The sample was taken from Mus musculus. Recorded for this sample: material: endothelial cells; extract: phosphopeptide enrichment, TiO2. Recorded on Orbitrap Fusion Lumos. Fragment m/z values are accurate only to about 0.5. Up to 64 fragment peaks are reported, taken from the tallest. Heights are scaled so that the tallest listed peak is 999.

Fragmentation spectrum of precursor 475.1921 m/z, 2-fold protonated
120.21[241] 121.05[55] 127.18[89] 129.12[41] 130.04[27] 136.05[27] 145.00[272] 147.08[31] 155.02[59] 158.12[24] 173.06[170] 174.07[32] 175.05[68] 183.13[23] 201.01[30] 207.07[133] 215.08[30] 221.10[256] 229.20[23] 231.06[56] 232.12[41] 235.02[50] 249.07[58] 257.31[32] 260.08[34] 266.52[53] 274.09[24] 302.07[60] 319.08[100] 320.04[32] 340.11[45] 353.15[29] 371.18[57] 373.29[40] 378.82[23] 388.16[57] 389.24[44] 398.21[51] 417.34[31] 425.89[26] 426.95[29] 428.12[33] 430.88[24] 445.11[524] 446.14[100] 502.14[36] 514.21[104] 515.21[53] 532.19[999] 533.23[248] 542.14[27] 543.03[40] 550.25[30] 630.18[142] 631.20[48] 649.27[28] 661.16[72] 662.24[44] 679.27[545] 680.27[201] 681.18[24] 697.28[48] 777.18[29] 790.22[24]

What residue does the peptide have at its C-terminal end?
Arginine, i.e. R.

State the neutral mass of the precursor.
With 1.00728 as the proton mass, (m/z − 1.00728) × 2 = 948.370 Da.

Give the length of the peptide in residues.
It has 9 residues.

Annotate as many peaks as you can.
175.05 (y1+), 319.08 (y3+), 630.18 (y6+), 777.18 (y7+), 173.06 (b2+), 215.08 (y2-NH3+), 388.16 (y4-H3PO4+), 445.11 (y5-H3PO4+), 532.19 (y6-H3PO4+), 679.27 (y7-H3PO4+), 155.02 (b2-H2O+), 145.00 (a2+), 120.21 (Imm-F), 680.27 (y7-H3PO4+ 13C)

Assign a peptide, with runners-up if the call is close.
ATFSGS(ph)SGR, probability 0.90 / ATFSGSS(ph)GR, probability 0.05
Localization is not certain.

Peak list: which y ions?
y1, y3, y6 and y7.

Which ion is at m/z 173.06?
It is b2+ at m/z 173.06: the first 2 residues (AT), charge 1+.